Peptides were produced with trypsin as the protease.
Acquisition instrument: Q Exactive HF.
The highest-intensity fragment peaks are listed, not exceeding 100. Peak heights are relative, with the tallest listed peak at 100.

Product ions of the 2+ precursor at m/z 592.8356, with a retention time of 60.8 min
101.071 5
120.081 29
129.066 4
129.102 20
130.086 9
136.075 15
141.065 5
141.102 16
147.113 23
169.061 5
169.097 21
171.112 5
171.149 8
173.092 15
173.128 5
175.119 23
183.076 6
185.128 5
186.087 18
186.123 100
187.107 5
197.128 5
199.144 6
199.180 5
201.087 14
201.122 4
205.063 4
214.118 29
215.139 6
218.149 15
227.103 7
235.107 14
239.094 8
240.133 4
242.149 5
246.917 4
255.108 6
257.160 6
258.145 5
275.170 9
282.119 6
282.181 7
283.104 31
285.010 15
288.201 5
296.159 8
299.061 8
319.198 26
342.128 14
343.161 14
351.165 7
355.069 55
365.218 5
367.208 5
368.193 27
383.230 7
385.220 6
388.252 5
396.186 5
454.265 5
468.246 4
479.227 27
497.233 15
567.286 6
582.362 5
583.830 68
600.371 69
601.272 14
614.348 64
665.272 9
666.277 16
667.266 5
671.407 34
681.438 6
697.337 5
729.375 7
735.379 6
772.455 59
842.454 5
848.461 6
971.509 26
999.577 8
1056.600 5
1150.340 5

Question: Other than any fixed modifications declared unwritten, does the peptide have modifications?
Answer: No, nothing to report.

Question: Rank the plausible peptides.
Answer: QGGGLTAPALTAK
Estimated probability: 99%
Could also be: none in contention

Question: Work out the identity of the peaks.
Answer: a1 at 101.07, y1-18 at 129.10, y1-17 at 130.09, y1 at 147.11, b2-17 at 169.06, b2 at 186.09, y2-17 at 201.12, y2 at 218.15, APA internal at 240.13, b4-18 at 282.12, PAL internal at 282.18, b4-17 at 283.10, y3 at 319.20, LTAP internal at 383.23, b5-17 at 396.19, PALTA internal at 454.27, b6-17 at 497.23, b7-18 at 567.29, y6-18 at 582.36, precursor-18^2 at 583.83, y6 at 600.37, y7 at 671.41, b9-18 at 735.38, y8 at 772.46, b10-18 at 848.46, y11 at 999.58, y12 at 1056.60

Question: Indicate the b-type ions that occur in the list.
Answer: b2.

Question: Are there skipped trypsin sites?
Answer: No.

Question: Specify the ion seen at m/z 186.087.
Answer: The peak at m/z 186.087 belongs to b2, i.e. the first 2 residues (QG), charge 1+.

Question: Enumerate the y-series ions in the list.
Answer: y1, y2, y3, y6, y7, y8, y11 and y12.